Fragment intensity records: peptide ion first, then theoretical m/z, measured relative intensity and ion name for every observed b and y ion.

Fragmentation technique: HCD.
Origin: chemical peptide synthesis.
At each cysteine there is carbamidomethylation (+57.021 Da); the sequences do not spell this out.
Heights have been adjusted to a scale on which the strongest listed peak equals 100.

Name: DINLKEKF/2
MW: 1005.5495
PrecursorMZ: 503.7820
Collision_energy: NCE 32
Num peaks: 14
166.086 39 y_1
229.118 55 b_2
294.181 35 y_2
332.705 3 y_5^2
343.161 56 b_3
389.727 27 y_6^2
423.224 18 y_3
446.269 17 y_7^2
456.245 11 b_4
551.319 59 y_4
664.403 37 y_5
713.383 18 b_6
778.446 100 y_6
841.478 6 b_7

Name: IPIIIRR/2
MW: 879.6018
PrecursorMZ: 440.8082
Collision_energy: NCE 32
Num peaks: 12
175.119 26 y_1
211.144 11 b_2
279.198 3 y_4^2
324.228 4 b_3
331.220 2 y_2
335.740 4 y_5^2
384.266 100 y_6^2
437.312 1 b_4
444.304 3 y_3
557.388 8 y_4
670.472 7 y_5
706.497 2 b_6

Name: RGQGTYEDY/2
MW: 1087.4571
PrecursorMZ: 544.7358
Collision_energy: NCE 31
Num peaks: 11
182.081 100 y_1
214.130 2 b_2
250.632 3 b_5^2
297.108 64 y_2
342.188 9 b_3
399.210 6 b_4
426.151 1 y_3
500.258 40 b_5
663.321 43 b_6
792.363 61 b_7
907.390 71 b_8

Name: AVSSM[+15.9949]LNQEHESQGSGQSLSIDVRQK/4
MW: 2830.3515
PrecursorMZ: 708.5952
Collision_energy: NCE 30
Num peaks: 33
147.113 5 y_1
171.113 75 b_2
258.145 17 b_3
265.674 5 y_4^2
379.730 3 y_6^2
423.246 14 y_7^2
431.272 14 y_3
479.788 12 y_8^2
523.304 12 y_9^2
530.341 47 y_4
615.844 8 y_11^2
645.368 36 y_5
659.360 3 y_12^2
662.328 12 y_18^3
665.291 3 b_12^2
687.870 15 y_13^2
743.028 34 y_20^3
751.900 3 y_14^2
758.452 27 y_6
780.723 41 y_21^3
795.416 12 y_15^2
829.735 27 y_22^3
845.484 78 y_7
853.070 14 b_24^3
858.745 29 y_23^3
859.937 14 y_16^2
887.756 100 y_24^3
928.466 19 y_17^2
958.568 20 y_8
992.988 10 y_18^2
1045.600 29 y_9
1114.039 8 y_20^2
1170.581 8 y_21^2

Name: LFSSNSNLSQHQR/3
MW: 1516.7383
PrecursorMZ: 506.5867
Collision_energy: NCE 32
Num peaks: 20
175.119 18 y_1
261.160 24 b_2
303.178 26 y_2
328.167 1 y_5^2
348.192 2 b_3
384.709 5 y_6^2
440.236 31 y_3
441.731 6 y_7^2
485.247 18 y_8^2
542.268 27 y_9^2
568.295 25 y_4
585.784 29 y_10^2
629.300 100 y_11^2
655.327 88 y_5
702.834 35 y_12^2
768.411 33 y_6
882.454 29 y_7
969.486 23 y_8
1083.529 12 y_9
1170.561 4 y_10

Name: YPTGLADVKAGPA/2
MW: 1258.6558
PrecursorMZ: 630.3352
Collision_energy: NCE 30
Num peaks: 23
187.108 43 y_2
244.129 30 y_3
261.123 30 b_2
315.166 9 y_4
362.171 17 b_3
419.193 8 b_4
443.261 23 y_5
500.277 9 y_11^2
508.774 9 b_10^2
532.277 9 b_5
542.330 30 y_6
548.803 100 y_12^2
603.314 9 b_6
657.357 34 y_7
728.394 53 y_8
817.409 6 b_8
841.478 11 y_9
898.499 32 y_10
945.504 6 b_9
999.547 36 y_11
1016.541 6 b_10
1073.563 11 b_11
1096.600 6 y_12

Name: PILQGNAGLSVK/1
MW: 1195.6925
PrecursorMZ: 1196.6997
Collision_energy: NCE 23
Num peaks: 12
452.287 22 b_4
503.319 24 y_5
574.356 47 y_6
623.351 25 b_6
688.399 25 y_7
694.388 36 b_7
745.420 88 y_8
864.494 72 b_9
873.479 40 y_9
951.526 62 b_10
986.563 66 y_10
1050.594 100 b_11

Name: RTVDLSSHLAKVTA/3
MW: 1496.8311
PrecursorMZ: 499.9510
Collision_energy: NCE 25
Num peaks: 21
191.103 83 y_2
290.171 9 y_3
370.227 43 y_7^2
413.743 19 y_8^2
418.266 10 y_4
448.733 89 b_8^2
457.259 16 y_9^2
472.251 90 b_4
489.303 58 y_5
505.275 53 b_9^2
513.801 84 y_10^2
540.793 43 b_10^2
585.336 11 b_5
602.387 48 y_6
604.841 67 b_11^2
654.375 100 b_12^2
672.367 18 b_6
704.899 10 b_13^2
739.446 11 y_7
759.400 46 b_7
913.510 8 y_9